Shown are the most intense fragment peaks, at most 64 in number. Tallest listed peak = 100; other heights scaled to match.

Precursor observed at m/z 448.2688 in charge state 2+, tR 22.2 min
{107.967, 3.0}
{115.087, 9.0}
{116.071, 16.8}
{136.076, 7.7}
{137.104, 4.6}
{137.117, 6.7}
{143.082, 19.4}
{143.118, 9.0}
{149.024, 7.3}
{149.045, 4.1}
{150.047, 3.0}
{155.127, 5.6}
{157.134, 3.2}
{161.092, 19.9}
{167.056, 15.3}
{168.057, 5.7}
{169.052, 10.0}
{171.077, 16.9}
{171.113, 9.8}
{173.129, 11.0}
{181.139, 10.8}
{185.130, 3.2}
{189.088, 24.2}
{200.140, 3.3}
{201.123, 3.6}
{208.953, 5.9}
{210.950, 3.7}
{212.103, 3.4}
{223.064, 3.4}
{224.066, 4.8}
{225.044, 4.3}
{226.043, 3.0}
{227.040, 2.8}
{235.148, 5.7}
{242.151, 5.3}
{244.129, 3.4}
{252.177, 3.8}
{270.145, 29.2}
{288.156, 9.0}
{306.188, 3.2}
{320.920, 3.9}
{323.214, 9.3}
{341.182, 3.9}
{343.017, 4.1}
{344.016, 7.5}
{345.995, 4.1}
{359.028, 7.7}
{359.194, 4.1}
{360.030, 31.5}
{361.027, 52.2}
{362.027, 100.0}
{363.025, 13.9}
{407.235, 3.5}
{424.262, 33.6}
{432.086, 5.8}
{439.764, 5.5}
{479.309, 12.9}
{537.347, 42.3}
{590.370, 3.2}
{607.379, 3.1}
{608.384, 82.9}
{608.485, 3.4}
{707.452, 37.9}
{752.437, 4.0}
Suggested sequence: STVALTAAR[Label:13C(6)] (0.99)
Modifications: a heavy SILAC label on R9
Molecular formula: C31[13C]6H68N12O13
Intensity explained: 52%
Backbone bonds with an ion: 7 of 8
Measured neutral mass: 894.523 Da
Residues the ladder does not order: S1-T2
Ions assigned:
181.14: y1
252.18: y2
323.21: y3
424.26: y4
537.35: y5
608.38: y6
707.45: y7
189.09: b2
288.16: b3
359.19: b4
235.15: y2-17
306.19: y3-17
407.24: y4-17
590.37: y6-18
171.08: b2-18
270.15: b3-18
341.18: b4-18
161.09: a2
115.09: int AA-28
143.08: int AA
143.12: int VA-28
157.13: int AL-28
171.11: int VA
173.13: int TV-28
185.13: int AL
201.12: int TV
244.13: int TAA

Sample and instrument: The sample was taken from Homo sapiens. Sample details: strain: MKN-74; material: cells; health: stomach cancer; fraction: fraction 7. The protease here was trypsin. MS/MS on Q Exactive, fragmentation by HCD.